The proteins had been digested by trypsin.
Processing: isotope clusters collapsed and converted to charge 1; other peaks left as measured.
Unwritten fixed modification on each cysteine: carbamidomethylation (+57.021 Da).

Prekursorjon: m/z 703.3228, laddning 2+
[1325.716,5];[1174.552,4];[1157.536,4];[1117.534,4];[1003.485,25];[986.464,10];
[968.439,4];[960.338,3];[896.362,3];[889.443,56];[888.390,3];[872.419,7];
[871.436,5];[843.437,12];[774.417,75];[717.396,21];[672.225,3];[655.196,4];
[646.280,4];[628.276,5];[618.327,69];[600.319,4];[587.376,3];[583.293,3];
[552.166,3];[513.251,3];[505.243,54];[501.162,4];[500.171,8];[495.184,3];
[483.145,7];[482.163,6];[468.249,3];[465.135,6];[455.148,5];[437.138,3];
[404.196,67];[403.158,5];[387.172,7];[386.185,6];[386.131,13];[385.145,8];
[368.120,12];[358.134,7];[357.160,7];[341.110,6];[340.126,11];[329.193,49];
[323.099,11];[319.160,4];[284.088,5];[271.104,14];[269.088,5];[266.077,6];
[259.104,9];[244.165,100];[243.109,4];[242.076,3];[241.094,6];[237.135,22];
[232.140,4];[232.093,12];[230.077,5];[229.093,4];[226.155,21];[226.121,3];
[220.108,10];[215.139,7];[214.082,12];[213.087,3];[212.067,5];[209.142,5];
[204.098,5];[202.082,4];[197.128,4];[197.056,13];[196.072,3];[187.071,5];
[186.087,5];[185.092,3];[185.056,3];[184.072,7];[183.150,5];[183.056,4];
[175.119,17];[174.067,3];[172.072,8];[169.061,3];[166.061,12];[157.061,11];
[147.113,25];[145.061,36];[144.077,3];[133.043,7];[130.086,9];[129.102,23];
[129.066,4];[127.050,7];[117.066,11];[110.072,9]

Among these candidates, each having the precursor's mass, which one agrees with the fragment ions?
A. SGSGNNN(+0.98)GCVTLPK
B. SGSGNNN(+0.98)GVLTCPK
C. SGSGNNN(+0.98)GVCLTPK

B = SGSGNNN(+0.98)GVLTCPK. Matches (b and y ions) = 11 for A, 14 for B and 12 for C.

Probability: 99%
Peak labels: 147.113 (y1+ +K), 244.165 (y2+ +P), 404.196 (y3+ +C), 505.243 (y4+ +T), 618.327 (y5+ +L), 717.396 (y6+ +V), 774.417 (y7+ +G), 889.443 (y8+ +N(+0.98)), 1003.485 (y9+ +N), 1117.534 (y10+ +N), 1174.552 (y11+ +G), 145.061 (b2+ +SG), 232.093 (b3+ +S), 403.158 (b5+ +GN), 129.102 (y1-H2O+), 130.086 (y1-NH3+), 226.155 (y2-H2O+), 386.185 (y3-H2O+), 387.172 (y3-NH3+), 600.319 (y5-H2O+), 871.436 (y8-H2O+), 872.419 (y8-NH3+), 986.464 (y9-NH3+), 127.050 (b2-H2O+), 214.082 (b3-H2O+), 271.104 (b4-H2O+), 385.145 (b5-H2O+), 386.131 (b5-NH3+), 500.171 (b6-NH3+), 672.225 (b8-NH3+), 117.066 (a2+), 204.098 (a3+), 144.077 (internal GN-CO), 172.072 (internal GN), 184.072 (internal GSG-H2O), 197.128 (internal LT-H2O), 202.082 (internal GSG), 215.139 (internal LT), 229.093 (internal NN), 230.077 (internal NN(+0.98)), 241.094 (internal SGN-H2O), 259.104 (internal SGN), 133.043 (imm(C(cam)))